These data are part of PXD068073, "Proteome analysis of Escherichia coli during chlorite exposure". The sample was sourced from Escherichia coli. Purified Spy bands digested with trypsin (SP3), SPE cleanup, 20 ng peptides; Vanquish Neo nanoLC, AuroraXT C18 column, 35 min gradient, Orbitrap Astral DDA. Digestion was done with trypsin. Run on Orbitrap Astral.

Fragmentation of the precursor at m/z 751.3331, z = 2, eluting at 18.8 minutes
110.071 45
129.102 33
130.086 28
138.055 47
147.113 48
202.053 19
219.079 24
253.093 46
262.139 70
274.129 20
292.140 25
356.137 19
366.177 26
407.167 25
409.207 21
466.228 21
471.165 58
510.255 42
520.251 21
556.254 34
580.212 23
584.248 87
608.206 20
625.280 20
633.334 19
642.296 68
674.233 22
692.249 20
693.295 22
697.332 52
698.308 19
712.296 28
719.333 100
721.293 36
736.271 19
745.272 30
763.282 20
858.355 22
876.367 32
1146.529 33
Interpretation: AM(ox)HDIIASDTFDK with a sodium ion in place of a proton (+21.982 Da) (unlocalised)
Posterior probability: 90%
Runners-up: none
From protein: Periplasmic chaperone Spy (spy, Q8XDZ4)
Location: 86-98
Species: Escherichia coli
Precursor neutral mass: 1500.652 Da
Annotation: {"110.07": "H immonium", "129.10": "y1-H2O", "130.09": "y1-NH3", "147.11": "y1", "219.08": "b2", "253.09": "internal-HD", "262.14": "y2", "292.14": "b3-CH4SO", "356.14": "b3", "366.18": "internal-HDI", "407.17": "b4-CH4SO", "409.21": "y3", "471.17": "b4", "510.26": "y4", "520.25": "b5-CH4SO", "556.25": "a5", "584.25": "b5", "633.33": "b6-CH4SO", "642.30": "y11^2", "697.33": "b6", "719.33": "precursor-CH4SO^2", "1146.53": "y10"}